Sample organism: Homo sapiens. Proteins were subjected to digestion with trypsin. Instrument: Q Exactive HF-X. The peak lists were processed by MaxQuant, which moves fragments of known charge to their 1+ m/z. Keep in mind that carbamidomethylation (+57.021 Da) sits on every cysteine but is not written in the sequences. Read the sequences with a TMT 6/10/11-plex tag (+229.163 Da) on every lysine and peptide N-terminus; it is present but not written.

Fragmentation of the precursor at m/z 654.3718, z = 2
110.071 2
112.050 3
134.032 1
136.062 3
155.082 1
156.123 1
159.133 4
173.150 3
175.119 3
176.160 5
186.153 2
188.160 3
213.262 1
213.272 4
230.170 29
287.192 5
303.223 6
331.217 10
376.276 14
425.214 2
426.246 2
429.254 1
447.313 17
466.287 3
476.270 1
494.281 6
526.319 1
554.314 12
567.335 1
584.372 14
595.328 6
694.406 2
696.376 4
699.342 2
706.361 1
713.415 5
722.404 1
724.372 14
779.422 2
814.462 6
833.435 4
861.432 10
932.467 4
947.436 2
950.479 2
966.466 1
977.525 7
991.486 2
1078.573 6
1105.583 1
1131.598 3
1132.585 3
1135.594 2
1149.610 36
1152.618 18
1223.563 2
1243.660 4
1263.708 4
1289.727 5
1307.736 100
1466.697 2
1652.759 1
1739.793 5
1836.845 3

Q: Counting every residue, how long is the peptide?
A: It contains 7 residues.

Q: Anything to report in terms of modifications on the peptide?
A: No.

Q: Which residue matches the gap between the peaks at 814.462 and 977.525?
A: The observed gap, 163.063, agrees with the residue mass of tyrosine (Y), 163.063.

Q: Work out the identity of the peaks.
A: 376.276 = y1; 447.313 = y2; 584.372 = y3; 713.415 = y4; 814.462 = y5; 977.525 = y6; 331.217 = b1; 494.281 = b2; 595.328 = b3; 724.372 = b4; 861.432 = b5; 932.467 = b6; 476.270 = b2-H2O; 706.361 = b4-H2O; 303.223 = a1; 466.287 = a2; 567.335 = a3; 696.376 = a4; 833.435 = a5; 1307.736 = parent; 110.071 = imm. H; 230.170 = tag ion

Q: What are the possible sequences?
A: TYTEHAK (very strong)

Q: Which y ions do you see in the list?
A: y1, y2, y3, y4, y5 and y6.

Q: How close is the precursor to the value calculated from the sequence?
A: theoretical_mz=654.3716; error=+0.3 ppm.

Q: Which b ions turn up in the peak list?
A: b1, b2, b3, b4, b5 and b6.